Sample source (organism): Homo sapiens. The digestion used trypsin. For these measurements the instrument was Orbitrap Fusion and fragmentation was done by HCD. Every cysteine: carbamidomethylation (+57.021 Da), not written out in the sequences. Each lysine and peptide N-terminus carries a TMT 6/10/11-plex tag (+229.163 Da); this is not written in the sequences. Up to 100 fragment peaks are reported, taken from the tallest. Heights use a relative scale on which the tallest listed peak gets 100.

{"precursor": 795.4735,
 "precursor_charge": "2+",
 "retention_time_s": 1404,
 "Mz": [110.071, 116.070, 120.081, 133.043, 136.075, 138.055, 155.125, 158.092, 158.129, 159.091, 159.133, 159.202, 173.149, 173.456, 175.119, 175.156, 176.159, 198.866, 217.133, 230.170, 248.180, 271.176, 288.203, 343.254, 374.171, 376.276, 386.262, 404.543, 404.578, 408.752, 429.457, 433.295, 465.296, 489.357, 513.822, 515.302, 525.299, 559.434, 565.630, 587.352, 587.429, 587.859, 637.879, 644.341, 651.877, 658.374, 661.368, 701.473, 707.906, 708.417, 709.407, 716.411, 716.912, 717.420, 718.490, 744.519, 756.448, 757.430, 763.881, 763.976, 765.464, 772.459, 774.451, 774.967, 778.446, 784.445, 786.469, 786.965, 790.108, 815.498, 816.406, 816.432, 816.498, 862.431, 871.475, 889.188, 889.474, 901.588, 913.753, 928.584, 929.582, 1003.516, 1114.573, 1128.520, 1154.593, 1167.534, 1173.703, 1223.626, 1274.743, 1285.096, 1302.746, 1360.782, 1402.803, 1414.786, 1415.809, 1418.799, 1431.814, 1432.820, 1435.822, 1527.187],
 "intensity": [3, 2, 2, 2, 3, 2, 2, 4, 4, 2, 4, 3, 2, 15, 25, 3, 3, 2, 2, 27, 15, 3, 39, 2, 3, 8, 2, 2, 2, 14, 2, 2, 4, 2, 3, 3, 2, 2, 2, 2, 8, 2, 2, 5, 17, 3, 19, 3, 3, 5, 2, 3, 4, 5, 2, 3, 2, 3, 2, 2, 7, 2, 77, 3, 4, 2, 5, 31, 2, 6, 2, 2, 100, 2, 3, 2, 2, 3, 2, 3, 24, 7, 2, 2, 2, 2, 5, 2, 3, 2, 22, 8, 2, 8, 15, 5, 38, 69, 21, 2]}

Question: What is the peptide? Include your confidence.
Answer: KNDIPFELR - high, 99%

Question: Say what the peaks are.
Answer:
mz,ion
120.081,imm(F)
158.092,y1-NH3
175.119,y1
230.170,tag ion
271.176,y2-NH3
288.203,y2
374.171,int. PFE
465.296,b4 2+
513.822,b5 2+
559.434,a1
587.352,b6 2+
587.429,b1
587.859,b6 2+ 13C
644.341,y5-NH3
651.877,b7 2+
661.368,y5
701.473,b2
708.417,b8 2+
756.448,y6-H2O
757.430,y6-NH3
774.451,y6
786.469,prec-H2O 2+
786.965,prec-NH3 2+
816.498,b3
871.475,y7-H2O
889.474,y7
901.588,a4
929.582,b4
1003.516,y8
1173.703,b6
1274.743,a7
1302.746,b7

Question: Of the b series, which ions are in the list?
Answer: b1, b2, b3, b4, b5, b6, b7 and b8.

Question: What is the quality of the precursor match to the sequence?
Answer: Referenced to the computed m/z of 795.4744, the error is -1.1 ppm.

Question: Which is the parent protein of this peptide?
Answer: Glutathione S-transferase theta-1 (GSTT1, P30711), residues 23 to 31.

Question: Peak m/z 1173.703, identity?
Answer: The signal at m/z 1173.703 corresponds to b6, namely the first 6 residues (KNDIPF), charge 1+.